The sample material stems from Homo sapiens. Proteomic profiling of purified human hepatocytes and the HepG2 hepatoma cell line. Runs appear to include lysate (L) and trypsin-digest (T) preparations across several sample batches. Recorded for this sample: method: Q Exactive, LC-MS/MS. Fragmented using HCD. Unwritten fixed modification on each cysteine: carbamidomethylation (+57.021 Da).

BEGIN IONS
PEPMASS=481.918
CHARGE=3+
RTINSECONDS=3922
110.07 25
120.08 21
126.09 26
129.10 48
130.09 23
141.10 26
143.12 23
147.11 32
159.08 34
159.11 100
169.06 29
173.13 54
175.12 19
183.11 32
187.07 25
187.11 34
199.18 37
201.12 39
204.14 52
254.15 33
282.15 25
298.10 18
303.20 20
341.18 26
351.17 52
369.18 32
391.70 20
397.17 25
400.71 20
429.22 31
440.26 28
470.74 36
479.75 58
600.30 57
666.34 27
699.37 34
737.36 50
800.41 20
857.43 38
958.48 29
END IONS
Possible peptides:
1) EGLSVTGTVCHVGK	99%
PTMs: only the fixed ones
Elemental formula: C60H102N18O21S
Calculated mass: 1442.7188 Da
Explained intensity: 68%
Cleavages seen: 10 of 13
Observed mass: 1442.732 Da
Order taken from the database: E1-G2, L3-V5
Identified fragments: 147.11 is y1 | 204.14 is y2 | 303.20 is y3 | 440.26 is y4 | 600.30 is y5 | 699.37 is y6 | 800.41 is y7 | 400.71 is y7++ | 857.43 is y8 | 429.22 is y8++ | 958.48 is y9 | 479.75 is y9++ | 187.07 is b2 | 129.10 is y1-H2O | 130.09 is y1-NH3 | 187.11 is y2-NH3 | 391.70 is y7-H2O++ | 470.74 is y9-H2O++ | 169.06 is b2-H2O | 282.15 is b3-H2O | 369.18 is b4-H2O | 159.08 is a2 | 173.13 is internal LS-CO | 183.11 is internal LS-H2O | 201.12 is internal LS | 298.10 is internal CH | 397.17 is internal VCH | 110.07 is imm. H